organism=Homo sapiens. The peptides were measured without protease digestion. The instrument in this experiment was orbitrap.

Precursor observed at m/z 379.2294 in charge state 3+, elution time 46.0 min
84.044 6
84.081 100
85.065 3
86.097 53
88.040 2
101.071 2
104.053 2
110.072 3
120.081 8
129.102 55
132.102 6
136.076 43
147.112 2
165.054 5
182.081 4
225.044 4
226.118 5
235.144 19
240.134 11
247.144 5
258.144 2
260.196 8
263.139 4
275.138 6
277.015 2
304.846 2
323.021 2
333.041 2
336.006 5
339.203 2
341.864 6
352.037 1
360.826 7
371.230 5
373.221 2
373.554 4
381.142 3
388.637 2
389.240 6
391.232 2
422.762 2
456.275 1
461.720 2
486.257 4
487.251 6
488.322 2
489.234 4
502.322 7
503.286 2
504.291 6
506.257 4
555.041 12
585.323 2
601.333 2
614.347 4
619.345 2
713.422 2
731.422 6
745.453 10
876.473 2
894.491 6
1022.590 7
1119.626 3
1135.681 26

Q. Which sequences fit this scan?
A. KYVDKLEKI - confident

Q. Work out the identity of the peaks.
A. 132.102 = y1 +I; 260.196 = y2 +K; 389.240 = y3 +E; 502.322 = y4 +L; 745.453 = y6 +DK; 373.221 = y6^2+; 422.762 = y7^2+ +V; 504.291 = y8^2+ +Y; 391.232 = b3 +KYV; 506.257 = b4 +D; 876.473 = b7 +KLE; 371.230 = y3-18; 275.138 = b2-17; 489.234 = b4-17; 373.554 = prec-17^3+; 486.257 = int(DKLE); 84.044 = E-18 immonium; 84.081 = K-17 immonium; 86.097 = L/I immonium; 88.040 = D immonium; 136.076 = Y immonium

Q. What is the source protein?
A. Ubiquitin carboxyl-terminal hydrolase 5 (USP5, P45974), residues 353 to 361.

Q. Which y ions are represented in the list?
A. y1, y2, y3, y4, y6, y7 and y8.

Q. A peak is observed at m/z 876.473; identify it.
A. What appears at m/z 876.473 is b7, namely the first 7 residues (KYVDKLE), charge 1+.